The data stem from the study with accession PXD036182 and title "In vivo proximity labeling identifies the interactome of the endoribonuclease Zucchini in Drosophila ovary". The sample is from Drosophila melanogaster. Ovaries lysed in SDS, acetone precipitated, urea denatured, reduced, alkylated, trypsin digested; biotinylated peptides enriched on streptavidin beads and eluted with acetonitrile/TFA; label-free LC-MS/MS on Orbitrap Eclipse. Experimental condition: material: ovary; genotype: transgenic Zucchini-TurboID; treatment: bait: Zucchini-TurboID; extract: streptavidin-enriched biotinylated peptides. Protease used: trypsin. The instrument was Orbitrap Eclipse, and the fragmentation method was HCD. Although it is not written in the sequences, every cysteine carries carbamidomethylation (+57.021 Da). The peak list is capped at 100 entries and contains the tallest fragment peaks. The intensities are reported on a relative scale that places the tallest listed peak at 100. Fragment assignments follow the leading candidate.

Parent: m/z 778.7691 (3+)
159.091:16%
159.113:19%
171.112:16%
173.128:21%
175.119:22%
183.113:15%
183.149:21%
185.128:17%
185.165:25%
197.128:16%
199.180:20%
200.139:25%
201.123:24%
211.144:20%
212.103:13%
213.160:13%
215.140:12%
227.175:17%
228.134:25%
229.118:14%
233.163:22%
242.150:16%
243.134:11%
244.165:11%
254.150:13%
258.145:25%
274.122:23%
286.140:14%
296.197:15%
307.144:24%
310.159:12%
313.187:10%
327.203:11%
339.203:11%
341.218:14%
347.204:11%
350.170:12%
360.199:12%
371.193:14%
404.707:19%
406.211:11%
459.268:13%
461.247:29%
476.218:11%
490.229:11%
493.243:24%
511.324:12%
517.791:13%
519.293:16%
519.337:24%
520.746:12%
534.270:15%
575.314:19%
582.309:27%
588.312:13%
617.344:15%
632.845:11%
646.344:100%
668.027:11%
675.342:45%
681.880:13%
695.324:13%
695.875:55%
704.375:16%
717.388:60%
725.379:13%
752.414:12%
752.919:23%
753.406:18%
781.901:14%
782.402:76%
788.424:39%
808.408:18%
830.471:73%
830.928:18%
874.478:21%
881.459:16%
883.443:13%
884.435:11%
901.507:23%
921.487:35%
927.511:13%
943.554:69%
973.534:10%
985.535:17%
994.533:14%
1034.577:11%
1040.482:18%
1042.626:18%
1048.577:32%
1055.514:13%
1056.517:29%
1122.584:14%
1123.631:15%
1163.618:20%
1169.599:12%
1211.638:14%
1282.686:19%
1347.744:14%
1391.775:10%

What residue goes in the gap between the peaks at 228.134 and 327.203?
A residue mass of 99.068, that of valine (V), matches the observed gap of 99.069.

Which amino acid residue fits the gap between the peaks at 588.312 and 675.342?
The residue mass of serine (S) is 87.032, which matches the gap of 87.030.

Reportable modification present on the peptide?
Negative.

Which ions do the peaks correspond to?
175.119: y1 +R, 360.199: y3 +AN, 459.268: y4 +V, 588.312: y5 +E, 675.342: y6 +S, 788.424: y7 +L, 901.507: y8 +L, 1048.577: y9 +F, 1211.638: y10 +Y, 171.112: b2 +VA, 228.134: b3 +G, 327.203: b4 +V, 511.324: b6 +LA, 725.379: y12-H2O++, 200.139: a3

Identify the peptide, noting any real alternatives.
VAGVLALAATQQYFLLSEVANR
Estimated confidence: 0.99
Further peaks fit a co-eluting peptide: TGNERHLILEQVIIAALDTAR (3+), giving 347.204: y3, 575.314: y5, 695.324: b6, 717.388: y7, 808.408: b7, 830.471: y8, 921.487: b8, 943.554: y9, 1034.577: b9, 1042.626: y10, 1163.618: b10